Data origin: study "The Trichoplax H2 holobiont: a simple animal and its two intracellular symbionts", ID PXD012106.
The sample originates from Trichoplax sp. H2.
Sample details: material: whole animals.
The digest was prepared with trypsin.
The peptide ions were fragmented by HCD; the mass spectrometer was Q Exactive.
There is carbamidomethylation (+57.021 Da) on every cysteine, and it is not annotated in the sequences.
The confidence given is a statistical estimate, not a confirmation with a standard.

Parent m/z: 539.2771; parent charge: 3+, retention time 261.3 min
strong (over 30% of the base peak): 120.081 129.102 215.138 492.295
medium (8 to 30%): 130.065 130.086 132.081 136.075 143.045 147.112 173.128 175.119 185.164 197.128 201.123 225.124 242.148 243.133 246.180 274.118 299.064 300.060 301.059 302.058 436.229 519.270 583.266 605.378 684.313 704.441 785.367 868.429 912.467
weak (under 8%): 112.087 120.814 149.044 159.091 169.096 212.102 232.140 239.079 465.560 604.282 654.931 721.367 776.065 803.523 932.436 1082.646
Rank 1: EIIQTVFTTM[+15.9949]FNR
P(correct): 99%
Modifications: oxidation on M10
Backbone bonds with an ion: 7 of 12
Protein: Retinol dehydrogenase 8 (TRIADDRAFT_63470, B3RJC7)
Protein positions: 214-226
Measured neutral mass: 1614.809 Da
Peak identities: 112.087 is immonium R-NH3 | 120.081 is immonium F | 175.119 is y1 | 215.138 is a2 | 225.124 is b2-H2O | 243.133 is b2 | 436.229 is y3 | 519.270 is y4-CH4SO | 583.266 is y4 | 684.313 is y5 | 721.367 is y6-CH4SO | 785.367 is y6 | 868.429 is y7-CH4SO | 932.436 is y7